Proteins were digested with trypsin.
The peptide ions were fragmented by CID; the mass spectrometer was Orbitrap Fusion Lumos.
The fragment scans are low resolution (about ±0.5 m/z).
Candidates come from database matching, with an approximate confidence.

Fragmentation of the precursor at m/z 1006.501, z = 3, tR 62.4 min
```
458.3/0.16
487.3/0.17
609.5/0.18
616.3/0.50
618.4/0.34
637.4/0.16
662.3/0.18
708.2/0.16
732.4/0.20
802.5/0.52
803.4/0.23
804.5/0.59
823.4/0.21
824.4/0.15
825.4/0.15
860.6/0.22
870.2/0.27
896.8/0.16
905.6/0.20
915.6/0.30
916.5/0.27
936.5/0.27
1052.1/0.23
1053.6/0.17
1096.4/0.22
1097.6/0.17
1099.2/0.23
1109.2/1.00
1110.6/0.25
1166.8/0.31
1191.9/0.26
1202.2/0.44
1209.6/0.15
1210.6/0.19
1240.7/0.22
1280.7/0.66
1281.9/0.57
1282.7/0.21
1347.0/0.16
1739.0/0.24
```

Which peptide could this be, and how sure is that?
VLTDHAADLC(+57.02)LAPTEVAMGHLADEGLAAR
Probability correct: 99%

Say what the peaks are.
458.3: y9^2, 487.3: y5, 609.5: a6, 616.3: y6, 637.4: b6, 708.2: b7, 802.5: y8, 803.4: y8+i, 804.5: b15^2, 823.4: b8, 860.6: y17-H2O^2, 915.6: y9, 936.5: b9, 1052.1: b20^2, 1096.4: b10, 1097.6: b10+i, 1209.6: b11, 1240.7: y12, 1280.7: b12

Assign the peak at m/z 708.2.
The ion observed at m/z 708.2 is b7. It represents the first 7 residues (VLTDHAA), charge 1+.

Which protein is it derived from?
UDP-N-acetylglucosamine 2-epimerase (L860_08790, A0A9X5LSY9), residues 134 to 162 (other genes whose proteins hold it: 1).